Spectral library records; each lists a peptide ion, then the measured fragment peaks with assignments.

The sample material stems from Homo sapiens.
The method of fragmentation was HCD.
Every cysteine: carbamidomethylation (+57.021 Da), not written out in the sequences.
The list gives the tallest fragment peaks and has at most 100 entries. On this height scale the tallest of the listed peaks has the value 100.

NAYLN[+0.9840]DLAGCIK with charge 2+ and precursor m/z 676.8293
	101.071 <2> "internal-AG-CO"
	102.055 <3>
	110.071 <20>
	113.071 <3>
	115.050 <4>
	120.081 <12>
	129.066 <2> "internal-AG"
	129.102 <8> "y1-H2O"
	130.086 <3> "y1-NH3"
	133.043 <3> "Imm-C(cam)"
	135.122 <4>
	136.076 <100> "Imm-Y"
	136.106 <2>
	141.066 <18>
	143.118 <3>
	147.113 <9> "y1"
	153.133 <7>
	158.092 <54> "a2"
	171.076 <10>
	171.113 <2>
	173.128 <7>
	175.086 <2>
	181.138 <4>
	186.072 <3>
	186.087 <51> "b2"
	187.071 <2>
	201.124 <7> "internal-LN[+0.9840]-CO"
	203.103 <17>
	207.112 <3> "internal-AY-CO"
	212.103 <2>
	215.140 <3>
	219.062 <2>
	219.080 <16>
	228.098 <2>
	228.133 <2>
	229.119 <2> "internal-LN[+0.9840]"
	231.097 <14>
	235.108 <24> "internal-AY"
	235.144 <2>
	240.096 <2>
	243.119 <6>
	245.093 <2>
	247.075 <9>
	249.160 <18> "internal-YL-CO"
	254.178 <3>
	260.197 <7> "y2"
	261.156 <3>
	262.118 <2>
	263.103 <4>
	277.155 <3> "internal-YL"
	282.175 <2>
	289.095 <3> "internal-AGC"
	290.113 <10>
	304.129 <3>
	316.096 <11>
	331.139 <8> "b3-H2O"
	332.122 <8> "b3-NH3"
	334.104 <2>
	344.144 <8> "internal-LN[+0.9840]D"
	349.150 <52> "b3"
	352.098 <2>
	392.192 <3>
	402.180 <2> "internal-LAGC"
	420.226 <10> "y3"
	432.226 <2>
	470.254 <4>
	477.250 <29> "y4"
	507.206 <3> "internal-YLN[+0.9840]D"
	539.260 <2>
	541.223 <2>
	548.288 <28> "y5"
	583.341 <2>
	604.963 <2>
	661.367 <18> "y6"
	670.372 <3>
	673.421 <2>
	680.375 <2>
	696.425 <3>
	700.627 <2>
	733.725 <4>
	741.404 <4>
	742.409 <4>
	745.332 <2>
	776.395 <19> "y7"
	793.463 <3>
	823.405 <13>
	891.424 <62> "y8"
	904.468 <4>
	905.472 <10>
	906.487 <5>
	981.477 <2>
	993.512 <9>
	1004.510 <60> "y9"
	1022.597 <3>
	1104.566 <4>
	1106.584 <3>
	1109.059 <2>
	1122.556 <7>
	1167.571 <35> "y10"
	1248.584 <3>
ID confidence: secure, 99%

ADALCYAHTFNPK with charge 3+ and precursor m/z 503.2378
	141.065 <50>
	141.102 <8>
	143.118 <9>
	147.112 <16> "y1"
	157.133 <22> "internal-AL-CO"
	159.076 <37> "a2"
	167.055 <7>
	169.097 <9>
	175.118 <7>
	185.128 <7> "internal-AL"
	186.123 <66>
	187.071 <56> "b2"
	195.076 <4>
	201.123 <4>
	209.103 <4> "internal-AH"
	212.103 <10> "internal-NP"
	214.118 <18>
	219.148 <23>
	226.154 <13> "y2-H2O"
	230.113 <9> "a3"
	233.164 <4>
	240.097 <8> "b3-H2O"
	244.165 <48> "y2"
	247.144 <5>
	254.149 <6>
	258.108 <22> "b3"
	260.197 <5>
	274.121 <12> "internal-LC"
	296.105 <21> "internal-CY-CO"
	299.061 <30>
	300.155 <6> "internal-DAL"
	322.186 <4>
	324.101 <10> "internal-CY"
	325.186 <15>
	331.232 <5>
	341.180 <6> "y3-NH3"
	344.975 <5>
	345.158 <11> "internal-ALC"
	358.208 <10> "y3"
	359.027 <4>
	363.188 <4> "y6-H2O++"
	372.196 <11> "y6++"
	395.138 <12> "internal-CYA"
	407.715 <6> "y7++"
	415.036 <11>
	451.241 <4>
	460.275 <5>
	482.216 <4>
	486.248 <5>
	489.245 <14> "y8++"
	500.223 <9> "internal-HTFN"
	505.282 <9>
	532.197 <5> "internal-CYAH"
	533.234 <5>
	551.281 <4>
	552.246 <4>
	560.254 <12> "y9-H2O++"
	560.749 <19> "y9-NH3++"
	565.878 <7>
	569.260 <74> "y9++"
	571.249 <9>
	572.321 <4>
	588.333 <7>
	589.333 <7>
	601.366 <4>
	606.324 <30> "y5"
	617.289 <4> "y10-NH3++"
	625.802 <31> "y10++"
	633.238 <6>
	633.396 <4>
	652.309 <5> "y11-H2O++"
	660.368 <10>
	661.318 <27> "y11++"
	688.331 <4>
	716.314 <6>
	718.834 <15> "y12++"
	725.374 <7> "y6-H2O"
	726.367 <4>
	734.319 <8>
	735.415 <9>
	736.404 <4>
	743.383 <44> "y6"
	759.395 <4>
	761.414 <49>
	792.423 <100>
	796.409 <4> "y7-H2O"
	797.402 <4>
	814.419 <43> "y7"
	819.424 <4>
	894.350 <14>
	901.475 <17>
	959.475 <4> "y8-H2O"
	960.471 <4> "y8-H2O M+1"
	977.482 <38> "y8"
	1007.448 <5>
	1078.471 <8>
	1120.499 <4>
	1137.514 <26> "y9"
	1193.524 <5>
	1194.500 <4>
ID confidence: secure, 99%

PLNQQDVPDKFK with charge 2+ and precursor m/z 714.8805
	119.668 <6>
	129.103 <51> "y1-H2O"
	129.112 <8>
	147.113 <12> "y1"
	183.150 <82> "a2"
	211.146 <39> "b2"
	243.110 <11> "internal-NQ"
	276.173 <21> "y2-H2O"
	281.466 <12>
	294.183 <25> "y2"
	325.190 <52> "b3"
	341.185 <25> "internal-PDK"
	406.641 <11>
	422.281 <19> "y3"
	425.867 <14>
	453.254 <12> "b4"
	488.255 <59> "internal-PDKF"
	496.934 <14>
	526.390 <13>
	581.301 <15> "b5"
	616.354 <41> "y5-H2O"
	634.364 <100> "y5"
	687.416 <13>
	696.332 <20> "b6"
	733.425 <24> "y6"
	736.571 <15>
	1079.533 <19>
ID confidence: secure, 99%

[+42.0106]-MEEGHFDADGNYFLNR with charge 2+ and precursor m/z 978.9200
	110.072 <70> "Imm-H"
	120.081 <5> "Imm-F"
	124.157 <4>
	129.103 <6>
	136.076 <24> "Imm-Y"
	147.114 <4>
	155.083 <5>
	167.094 <11> "internal-GH-CO"
	174.059 <13> "b1"
	175.120 <28> "y1"
	182.081 <5>
	195.089 <8> "internal-GH"
	200.141 <9>
	213.089 <8>
	259.094 <12> "internal-EE"
	272.137 <11> "y2-NH3"
	281.125 <6>
	289.163 <23> "y2"
	303.103 <28> "b2"
	316.115 <7> "internal-EEG"
	324.132 <7> "internal-EGH"
	326.148 <10>
	342.150 <6>
	343.211 <12>
	402.248 <24> "y3"
	403.581 <5>
	405.874 <24>
	505.242 <12>
	508.212 <7>
	522.267 <8>
	549.318 <30> "y4"
	598.237 <46> "a5"
	626.229 <89> "b5"
	631.327 <12>
	701.358 <24>
	713.401 <8>
	734.838 <57> "y12++"
	749.362 <10>
	763.355 <13> "y13++"
	763.849 <28>
	773.299 <11> "b6"
	818.867 <12> "y14-H2O++"
	827.882 <49> "y14++"
	828.373 <42>
	866.442 <10>
	883.451 <100> "y7"
	888.322 <40> "b7"
	892.391 <11> "y15++"
	969.917 <63> "parent-H2O++"
	998.478 <32> "y8"
	1069.514 <69> "y9"
	1071.544 <28>
	1072.551 <29>
	1074.382 <24> "b9"
	1184.535 <90> "y10"
	1185.559 <45>
	1186.542 <8>
	1280.099 <8>
	1314.624 <9>
	1331.606 <91> "y11"
	1468.663 <24> "y12"
	1526.638 <9>
ID confidence: secure, 99%

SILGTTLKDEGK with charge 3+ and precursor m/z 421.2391
	92.335 <1>
	110.072 <1>
	120.081 <8>
	128.107 <6>
	129.102 <13> "y1-H2O"
	130.086 <3> "y1-NH3"
	131.082 <2>
	135.123 <3>
	136.076 <8>
	147.113 <3> "y1"
	148.082 <1>
	148.096 <1>
	153.133 <2>
	157.097 <3>
	171.112 <5> "internal-LG"
	173.113 <3>
	173.128 <100> "a2"
	179.047 <1>
	180.173 <1>
	201.124 <20> "b2"
	202.981 <2>
	204.134 <16> "y2"
	206.749 <1>
	221.126 <1>
	222.823 <1>
	231.111 <2>
	231.145 <1>
	242.772 <6>
	309.193 <2>
	315.167 <2> "y3-H2O"
	333.177 <9> "y3"
	342.203 <2>
	355.196 <2>
	401.226 <2>
	428.235 <2>
	437.236 <5> "y8-H2O++"
	446.241 <6> "y8++"
	448.200 <3> "y4"
	451.301 <2>
	456.742 <2>
	457.760 <1>
	465.748 <9> "y9-H2O++"
	474.753 <13> "y9++"
	522.291 <7> "y10-H2O++"
	531.297 <18> "y10++"
	576.298 <8> "y5"
	641.333 <2>
	659.335 <8>
	673.106 <2>
	689.383 <8> "y6"
	729.404 <2>
	734.005 <3>
	790.430 <4> "y7"
	948.499 <6> "y9"
	949.488 <2>
	1026.569 <2>
ID confidence: secure, 99%